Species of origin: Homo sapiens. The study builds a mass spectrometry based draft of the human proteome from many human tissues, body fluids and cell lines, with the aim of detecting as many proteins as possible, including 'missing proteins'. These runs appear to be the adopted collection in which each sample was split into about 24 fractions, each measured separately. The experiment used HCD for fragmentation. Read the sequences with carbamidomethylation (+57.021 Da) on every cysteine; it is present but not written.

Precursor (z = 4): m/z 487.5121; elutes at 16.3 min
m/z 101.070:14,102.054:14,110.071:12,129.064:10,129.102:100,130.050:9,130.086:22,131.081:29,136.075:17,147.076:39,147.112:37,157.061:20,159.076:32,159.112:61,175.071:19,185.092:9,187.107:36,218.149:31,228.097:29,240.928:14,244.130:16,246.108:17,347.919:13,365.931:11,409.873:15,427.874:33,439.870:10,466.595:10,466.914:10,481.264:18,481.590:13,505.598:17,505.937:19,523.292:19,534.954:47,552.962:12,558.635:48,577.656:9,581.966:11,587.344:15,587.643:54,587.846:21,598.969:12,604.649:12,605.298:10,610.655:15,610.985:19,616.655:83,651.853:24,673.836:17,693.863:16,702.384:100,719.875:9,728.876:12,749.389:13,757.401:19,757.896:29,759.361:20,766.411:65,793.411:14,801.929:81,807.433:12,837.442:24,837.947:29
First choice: VSSAAQTEKGGRTQSQLAK
How sure: 99%
Modifications: none
Elemental formula: C79H139N27O30
Explained intensity: 73%
Species: Homo sapiens
Observed mass: 1946.019 Da
Order taken from the database: G10-L17
Peak identities: Q immonium = 101.070, E immonium = 102.054, y1-H2O = 129.102, y1-NH3 = 130.086, int. SA-CO = 131.081, int. SS-CO = 147.076, y1 = 147.112, int. SS-H2O = 157.061, int. SA = 159.076, a2 = 159.112, int. SS = 175.071, b2 = 187.107, y2 = 218.149, int. SSA-H2O = 228.097, int. SSA = 246.108, y10 2+ = 523.292, y15 3+ = 534.954, y16 3+ = 558.635, y11 2+ = 587.344, y17 3+ = 587.643, y11 2+ 13C = 587.846, y18 3+ = 616.655, y12 2+ = 651.853, y13-NH3 2+ = 693.863, y13 2+ = 702.384, y14-H2O 2+ = 757.401, y14-NH3 2+ = 757.896, y14 2+ = 766.411, y15-NH3 2+ = 793.411, y15 2+ = 801.929, y16 2+ = 837.442, y16 2+ 13C = 837.947